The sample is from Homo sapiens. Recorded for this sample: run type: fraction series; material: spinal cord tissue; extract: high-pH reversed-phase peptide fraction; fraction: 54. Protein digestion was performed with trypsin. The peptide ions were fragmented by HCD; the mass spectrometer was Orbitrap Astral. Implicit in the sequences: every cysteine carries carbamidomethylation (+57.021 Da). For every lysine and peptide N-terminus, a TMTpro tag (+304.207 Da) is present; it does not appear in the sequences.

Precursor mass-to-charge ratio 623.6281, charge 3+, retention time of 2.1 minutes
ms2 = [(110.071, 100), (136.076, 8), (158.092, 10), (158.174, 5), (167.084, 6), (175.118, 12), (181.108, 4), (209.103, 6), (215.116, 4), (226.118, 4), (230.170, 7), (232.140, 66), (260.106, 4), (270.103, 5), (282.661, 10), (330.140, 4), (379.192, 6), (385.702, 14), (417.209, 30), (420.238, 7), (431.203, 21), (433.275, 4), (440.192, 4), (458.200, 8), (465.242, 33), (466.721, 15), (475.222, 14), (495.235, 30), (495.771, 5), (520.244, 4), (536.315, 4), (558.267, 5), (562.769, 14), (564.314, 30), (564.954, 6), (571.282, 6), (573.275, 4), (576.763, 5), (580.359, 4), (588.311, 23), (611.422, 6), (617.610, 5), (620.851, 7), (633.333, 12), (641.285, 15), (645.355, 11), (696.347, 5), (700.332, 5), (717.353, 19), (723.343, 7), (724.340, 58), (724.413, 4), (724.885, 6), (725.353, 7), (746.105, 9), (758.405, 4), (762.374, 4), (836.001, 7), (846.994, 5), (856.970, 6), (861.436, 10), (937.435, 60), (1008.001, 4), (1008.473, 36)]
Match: CVCHAGYELGADGR
How sure: very high, 99%
Modified residues: only the fixed ones
Elemental formula: C71[13C]7H122N22[15N]2O25S2
Calculated mass: 1867.8630 Da
Precursor error: -0.3 ppm
Explained intensity: 70%
Bond coverage: 11 of 13
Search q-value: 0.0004
From protein: Multiple epidermal growth factor-like domains protein 6 (MEGF6, O75095)
Protein positions: 309-322
Protein's organism: Homo sapiens
Observed mass: 1867.862 Da
Residues the ladder does not order: G10-D12
Fragment assignments: y_1 (175.118), y_2 (232.140), y_5 (475.222), y_6 (588.311), y_7 (717.353), y_9 (937.435), y_10 (1008.473), y_11++ (573.275), b_1 (465.242), b_2 (564.314), b_3 (724.340), b_4++ (431.203), b_5++ (466.721), b_6++ (495.235), b_7++ (576.763), b_8++ (641.285), y_1-NH3 (158.092), y_2-NH3 (215.116), y_3-NH3 (330.140), y_5-NH3 (458.200), y_6-NH3 (571.282), y_7-NH3 (700.332), a_2 (536.315), a_3 (696.347), internal-HA-CO (181.108), internal-HA (209.103), internal-VC (260.106), imm H (110.071), imm Y (136.076)